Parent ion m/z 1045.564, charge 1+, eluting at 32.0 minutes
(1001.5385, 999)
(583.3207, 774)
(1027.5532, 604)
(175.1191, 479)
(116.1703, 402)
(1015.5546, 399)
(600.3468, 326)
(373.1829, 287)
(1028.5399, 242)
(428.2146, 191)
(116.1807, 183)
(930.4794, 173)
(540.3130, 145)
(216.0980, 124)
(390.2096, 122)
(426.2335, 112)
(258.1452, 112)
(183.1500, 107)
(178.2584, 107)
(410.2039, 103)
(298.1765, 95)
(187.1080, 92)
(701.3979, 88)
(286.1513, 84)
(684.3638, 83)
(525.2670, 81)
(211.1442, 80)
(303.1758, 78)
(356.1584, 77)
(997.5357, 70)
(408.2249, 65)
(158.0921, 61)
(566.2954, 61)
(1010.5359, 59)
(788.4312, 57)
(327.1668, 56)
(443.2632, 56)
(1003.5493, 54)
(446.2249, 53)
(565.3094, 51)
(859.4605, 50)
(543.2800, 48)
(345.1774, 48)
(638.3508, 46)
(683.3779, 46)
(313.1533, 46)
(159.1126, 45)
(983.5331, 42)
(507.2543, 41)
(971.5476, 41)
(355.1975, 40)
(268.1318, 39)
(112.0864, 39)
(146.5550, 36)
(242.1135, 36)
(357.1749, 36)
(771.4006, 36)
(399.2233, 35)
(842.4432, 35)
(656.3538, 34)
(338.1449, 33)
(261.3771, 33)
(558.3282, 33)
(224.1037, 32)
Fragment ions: 175.1191 is y1 +R, 303.1758 is y2 +Q, 390.2096 is y3 +S, 600.3468 is y5 +PI, 701.3979 is y6 +T, 788.4312 is y7 +S, 859.4605 is y8 +A, 187.1080 is b2 +SV, 258.1452 is b3 +A, 345.1774 is b4 +S, 446.2249 is b5 +T, 543.2800 is b6 +P, 583.3207 is y5-NH3, 683.3779 is y6-H2O, 684.3638 is y6-NH3, 771.4006 is y7-NH3, 842.4432 is y8-NH3, 428.2146 is b5-H2O, 525.2670 is b6-H2O, 638.3508 is b7-H2O, 159.1126 is a2, 1027.5532 is precursor-H2O, 1028.5399 is precursor-NH3, 183.1500 is int PI-CO, 211.1442 is int PI, 216.0980 is int SQ, 298.1765 is int PIS, 357.1749 is int ASTP, 399.2233 is int STPI, 426.2335 is int PISQ, 112.0864 is R-NH3 immonium
Suggested sequence: SVASTPISQR
Assignment confidence: 0.99
Modifications: none
Chemical formula: C43H76N14O16
Calculated mass: 1044.5564 Da
Share of listed intensity explained: 52%
Cleavages seen: 8 of 9
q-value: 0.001
From protein: Nucleolar and spindle-associated protein 1 (NUSAP1, Q9BXS6)
Position in protein: 240-249
Residues whose order the peaks leave open: S1-V2

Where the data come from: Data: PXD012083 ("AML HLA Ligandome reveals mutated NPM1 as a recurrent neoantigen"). Taxonomy: Homo sapiens. Sample conditions: clinical group: acute myeloid leukemia; extract: HLA-bound peptides (immunoprecipitation). There was no protease digestion in this experiment. The method of fragmentation was HCD.